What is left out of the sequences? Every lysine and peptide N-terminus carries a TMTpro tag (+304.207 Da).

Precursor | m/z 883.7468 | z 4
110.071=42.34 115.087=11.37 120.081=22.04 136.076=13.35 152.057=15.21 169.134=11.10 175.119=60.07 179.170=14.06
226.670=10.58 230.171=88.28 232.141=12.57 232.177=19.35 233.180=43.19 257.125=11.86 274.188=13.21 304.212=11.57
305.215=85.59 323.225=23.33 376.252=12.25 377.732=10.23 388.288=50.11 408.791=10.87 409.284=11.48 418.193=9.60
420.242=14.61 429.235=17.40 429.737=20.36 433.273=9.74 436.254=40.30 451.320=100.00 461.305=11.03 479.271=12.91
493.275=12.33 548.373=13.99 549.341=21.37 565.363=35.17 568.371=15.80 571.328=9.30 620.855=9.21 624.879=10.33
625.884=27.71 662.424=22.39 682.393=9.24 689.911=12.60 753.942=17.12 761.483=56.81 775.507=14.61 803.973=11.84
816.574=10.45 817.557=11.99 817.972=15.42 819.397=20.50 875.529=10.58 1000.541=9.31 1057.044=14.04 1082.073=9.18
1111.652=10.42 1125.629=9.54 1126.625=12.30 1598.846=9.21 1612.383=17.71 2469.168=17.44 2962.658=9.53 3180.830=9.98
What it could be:
- MGWKEGEGLGSEGQGIKNPVNK - 0.90
Modified residues: only the fixed ones; Elemental formula: C131[13C]28H259N33[15N]8O45S; Calculated mass: 3530.9662 Da; Bond coverage: 8 of 21; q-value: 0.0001; Neutral mass: 3530.958 Da
Explained peaks: 305.215 -> intact tag; 436.254 -> b1; 451.320 -> y1; 493.275 -> b2; 565.363 -> y2; 620.855 -> b5++; 761.483 -> y4; 875.529 -> y5; 1111.652 -> b4

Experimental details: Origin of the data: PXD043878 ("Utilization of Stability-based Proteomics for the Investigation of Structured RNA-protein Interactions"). The sample comes from Homo sapiens. Sample details: strain: LNCaP; material: nuclear lysate. Proteolysis: trypsin. Instrument: Orbitrap Exploris 480, HCD.